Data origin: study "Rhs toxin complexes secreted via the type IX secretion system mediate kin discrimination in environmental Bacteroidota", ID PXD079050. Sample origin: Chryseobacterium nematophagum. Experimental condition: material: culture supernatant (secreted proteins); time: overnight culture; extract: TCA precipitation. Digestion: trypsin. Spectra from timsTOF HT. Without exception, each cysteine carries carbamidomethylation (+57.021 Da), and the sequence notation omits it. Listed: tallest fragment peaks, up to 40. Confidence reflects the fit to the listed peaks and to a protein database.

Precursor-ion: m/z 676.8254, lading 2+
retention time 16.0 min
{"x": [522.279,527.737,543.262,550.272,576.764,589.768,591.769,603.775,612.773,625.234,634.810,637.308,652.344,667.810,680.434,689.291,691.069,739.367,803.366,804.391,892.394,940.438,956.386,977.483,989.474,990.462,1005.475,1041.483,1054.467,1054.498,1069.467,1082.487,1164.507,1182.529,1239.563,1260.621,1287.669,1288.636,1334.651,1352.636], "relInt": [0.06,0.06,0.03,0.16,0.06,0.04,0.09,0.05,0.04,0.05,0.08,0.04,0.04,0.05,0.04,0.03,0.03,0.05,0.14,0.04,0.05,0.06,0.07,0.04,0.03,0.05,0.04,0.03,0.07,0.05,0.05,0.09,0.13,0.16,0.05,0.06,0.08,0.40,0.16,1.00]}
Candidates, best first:
#1 GLQGGHSGM(ox)DIHK | 99%
Modifications: oxidation on M9; Monoisotopic mass: 1351.6303 Da; Intensity explained: 62%; Precursor neutral mass: 1351.636 Da; Order not fixed by the main ion series: G1-L2, G8-D10
Annotated peaks: 522.279 = a6, 527.737 = y10(2+), 550.272 = b6, 591.769 = y11(2+), 603.775 = b12(2+), 637.308 = b7, 652.344 = y6-CH4SO, 667.810 = p-H2O(2+), 739.367 = y7-CH4SO, 803.366 = y7, 892.394 = b10-CH4SO, 940.438 = y8, 956.386 = b10, 1005.475 = b11-CH4SO, 1041.483 = a11, 1054.467 = y10, 1069.467 = b11, 1164.507 = y11-H2O, 1182.529 = y11, 1352.636 = p